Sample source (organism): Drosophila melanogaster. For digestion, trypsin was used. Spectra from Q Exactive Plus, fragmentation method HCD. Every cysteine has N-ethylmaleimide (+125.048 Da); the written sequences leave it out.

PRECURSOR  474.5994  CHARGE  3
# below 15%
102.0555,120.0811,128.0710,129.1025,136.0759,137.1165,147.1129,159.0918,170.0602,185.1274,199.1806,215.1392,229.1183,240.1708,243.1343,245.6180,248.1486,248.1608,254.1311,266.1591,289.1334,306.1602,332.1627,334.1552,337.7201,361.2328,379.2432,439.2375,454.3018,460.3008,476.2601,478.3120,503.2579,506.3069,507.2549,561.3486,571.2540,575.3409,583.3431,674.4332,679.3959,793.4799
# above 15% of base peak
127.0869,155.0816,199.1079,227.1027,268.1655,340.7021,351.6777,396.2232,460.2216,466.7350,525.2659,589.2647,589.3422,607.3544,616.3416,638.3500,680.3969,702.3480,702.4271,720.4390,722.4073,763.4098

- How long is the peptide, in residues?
  11 residues.

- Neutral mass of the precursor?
  Taking the proton mass 1.00728 off the m/z and then multiplying by 3 gives 1420.776 Da.

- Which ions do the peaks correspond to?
  102.06 is a1; 185.13 is y1; 248.15 is b2-18; 266.16 is b2; 268.17 is y2-64; 332.16 is y2; 351.68 is y5^2; 396.22 is y3-64; 460.22 is y3; 476.26 is b4-18; 478.31 is int K[+8.0142]VEL; 525.27 is y4-64; 571.25 is y4-18; 589.26 is y4; 589.34 is b5-18; 607.35 is b5; 638.35 is y5-64; 702.35 is y5; 702.43 is b6-18; 720.44 is b6

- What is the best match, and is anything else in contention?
  EK[+8.0142]VELILEQM[+15.9949]R[+10.0083] (prob. 99%)